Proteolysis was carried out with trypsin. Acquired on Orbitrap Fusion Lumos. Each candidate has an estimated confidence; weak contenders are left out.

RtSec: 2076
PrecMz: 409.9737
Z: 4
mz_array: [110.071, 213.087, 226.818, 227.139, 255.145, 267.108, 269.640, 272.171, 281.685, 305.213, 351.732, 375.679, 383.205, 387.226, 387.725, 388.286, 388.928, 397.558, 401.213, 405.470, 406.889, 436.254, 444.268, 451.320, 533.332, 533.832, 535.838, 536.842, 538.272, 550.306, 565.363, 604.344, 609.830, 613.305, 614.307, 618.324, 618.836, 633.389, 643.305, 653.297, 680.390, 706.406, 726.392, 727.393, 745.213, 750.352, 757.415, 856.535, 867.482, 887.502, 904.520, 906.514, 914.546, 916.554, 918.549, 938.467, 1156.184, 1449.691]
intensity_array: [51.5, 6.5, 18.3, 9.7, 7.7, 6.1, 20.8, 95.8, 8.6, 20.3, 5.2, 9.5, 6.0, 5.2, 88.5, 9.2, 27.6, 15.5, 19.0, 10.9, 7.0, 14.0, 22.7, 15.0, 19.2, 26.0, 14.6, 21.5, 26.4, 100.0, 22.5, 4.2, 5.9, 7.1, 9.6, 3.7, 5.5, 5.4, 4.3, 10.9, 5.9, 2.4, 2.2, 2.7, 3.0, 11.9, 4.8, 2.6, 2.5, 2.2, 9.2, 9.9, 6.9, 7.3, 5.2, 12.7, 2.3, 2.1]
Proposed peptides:
#1 [TMTpro]-TRPDLPN[Deamidated]HEPR [high, 99%]
PTMs: a TMTpro tag on the N-terminus and deamidation on N7
Molecular formula: C64[13C]7H114N20[15N]2O22
Calculated monoisotopic mass: 1635.8654 Da
Mass error: +0.2 ppm
Intensity explained: 61%
Cleavages seen: 7 of 10
Residues whose order the peaks leave open: T1-R2, P3-D4, P10-R11
Explained peaks: [(550.306, "b7²⁺"), (272.171, "y2"), (387.725, "b4²⁺"), (110.071, "imm H"), (538.272, "y4"), (444.268, "b5²⁺"), (269.640, "y4²⁺"), (305.213, "whole tag"), (401.213, "y3"), (750.352, "y6"), (653.297, "y5"), (405.470, "prec-H2O⁴⁺"), (375.679, "y6²⁺"), (281.685, "b2²⁺"), (255.145, "y2-NH3"), (213.087, "internal PD"), (267.108, "internal HE"), (383.205, "y3-H2O"), (609.830, "b8-H2O²⁺"), (618.836, "b8²⁺"), (757.415, "b4-NH3")]